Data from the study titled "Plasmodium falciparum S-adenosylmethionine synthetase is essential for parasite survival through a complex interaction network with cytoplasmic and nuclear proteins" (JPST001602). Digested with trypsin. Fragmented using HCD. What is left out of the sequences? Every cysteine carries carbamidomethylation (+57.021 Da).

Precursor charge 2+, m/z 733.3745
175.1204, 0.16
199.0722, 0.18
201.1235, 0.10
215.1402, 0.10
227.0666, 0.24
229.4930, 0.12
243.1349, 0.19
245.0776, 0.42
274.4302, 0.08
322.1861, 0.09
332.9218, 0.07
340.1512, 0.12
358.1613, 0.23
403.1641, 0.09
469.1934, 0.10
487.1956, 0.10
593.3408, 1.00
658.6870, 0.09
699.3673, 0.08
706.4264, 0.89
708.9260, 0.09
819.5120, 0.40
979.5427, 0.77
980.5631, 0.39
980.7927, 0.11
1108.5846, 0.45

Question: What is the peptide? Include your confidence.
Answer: EDLECLIGTLFR
ID confidence: firm, 99%
Also possible: none

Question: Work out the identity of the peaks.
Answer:
175.1204	y_1
322.1861	y_2
593.3408	y_5
706.4264	y_6
819.5120	y_7
979.5427	y_8
1108.5846	y_9
245.0776	b_2
358.1613	b_3
227.0666	b_2-H2O
340.1512	b_3-H2O
469.1934	b_4-H2O
215.1402	internal TL
243.1349	internal LE
403.1641	internal LEC

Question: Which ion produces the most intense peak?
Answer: You are looking at y_5 at m/z 593.3408, which corresponds to the last 5 residues (GTLFR), charge 1+.

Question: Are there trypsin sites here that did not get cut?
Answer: Zero.

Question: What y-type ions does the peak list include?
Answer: y1, y2, y5, y6, y7, y8 and y9.

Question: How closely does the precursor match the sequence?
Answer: Calculation gives m/z 733.3714, hence an error of +4.2 ppm.